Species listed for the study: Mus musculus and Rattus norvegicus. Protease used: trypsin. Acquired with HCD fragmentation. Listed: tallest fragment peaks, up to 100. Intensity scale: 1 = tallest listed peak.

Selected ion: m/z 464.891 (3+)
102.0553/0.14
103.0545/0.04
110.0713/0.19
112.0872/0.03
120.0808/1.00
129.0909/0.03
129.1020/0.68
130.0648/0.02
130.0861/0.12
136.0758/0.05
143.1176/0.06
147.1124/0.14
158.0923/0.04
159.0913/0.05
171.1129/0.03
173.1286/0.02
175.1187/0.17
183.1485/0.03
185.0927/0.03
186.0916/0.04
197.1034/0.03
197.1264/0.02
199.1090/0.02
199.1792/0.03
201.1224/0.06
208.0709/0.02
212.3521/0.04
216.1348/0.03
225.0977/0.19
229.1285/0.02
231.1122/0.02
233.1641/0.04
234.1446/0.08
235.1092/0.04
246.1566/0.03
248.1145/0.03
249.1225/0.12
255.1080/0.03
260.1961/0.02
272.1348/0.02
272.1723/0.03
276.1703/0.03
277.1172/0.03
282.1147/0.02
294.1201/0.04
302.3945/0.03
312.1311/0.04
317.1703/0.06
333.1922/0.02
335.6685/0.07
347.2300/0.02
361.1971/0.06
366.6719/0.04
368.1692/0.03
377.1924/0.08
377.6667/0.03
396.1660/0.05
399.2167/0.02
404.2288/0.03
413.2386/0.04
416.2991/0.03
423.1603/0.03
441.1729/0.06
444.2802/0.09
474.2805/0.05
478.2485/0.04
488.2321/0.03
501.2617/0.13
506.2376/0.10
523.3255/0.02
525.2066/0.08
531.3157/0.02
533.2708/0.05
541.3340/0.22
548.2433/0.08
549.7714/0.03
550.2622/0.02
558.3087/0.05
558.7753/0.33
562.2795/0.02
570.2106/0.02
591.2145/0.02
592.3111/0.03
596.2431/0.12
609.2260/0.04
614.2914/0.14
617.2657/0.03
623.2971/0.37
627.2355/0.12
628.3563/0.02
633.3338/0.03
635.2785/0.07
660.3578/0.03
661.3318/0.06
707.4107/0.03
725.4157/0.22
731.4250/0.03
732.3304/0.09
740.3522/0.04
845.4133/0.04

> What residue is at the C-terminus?
The residue is arginine (R).

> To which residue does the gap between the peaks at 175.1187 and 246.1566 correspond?
A gap of 71.0379 fits alanine (A), residue mass 71.0371.

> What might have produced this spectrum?
FEDRLPEEMAR
Assignment confidence: 0.99

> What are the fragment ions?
{"175.1187": "y1 +R", "246.1566": "y2 +A", "377.1924": "y3 +M", "506.2376": "y4 +E", "635.2785": "y5 +E", "732.3304": "y6 +P", "366.6719": "y6^2", "845.4133": "y7 +L", "501.2617": "y8^2 +R", "558.7753": "y9^2 +D", "623.2971": "y10^2 +E", "277.1172": "b2 +FE", "548.2433": "b4 +DR", "661.3318": "b5 +L", "158.0923": "y1-NH3", "229.1285": "y2-NH3", "488.2321": "y4-H2O", "617.2657": "y5-H2O", "549.7714": "y9-H2O^2", "550.2622": "y9-NH3^2", "614.2914": "y10-H2O^2", "249.1225": "a2", "633.3338": "a5", "272.1348": "int(DR)", "102.0553": "immonium E", "112.0872": "immonium R-NH3", "120.0808": "immonium F"}
Probably co-isolated: SHSEEGLDFKPSPPLSK (4+, m/z 464.49): y1 147.1124, b2 225.0977, y2 234.1446, b3 312.1311, y3 347.2300, b4 441.1729, y4 444.2802, y5 541.3340, b5 570.2106, b6 627.2355, y6 628.3563, y7 725.4157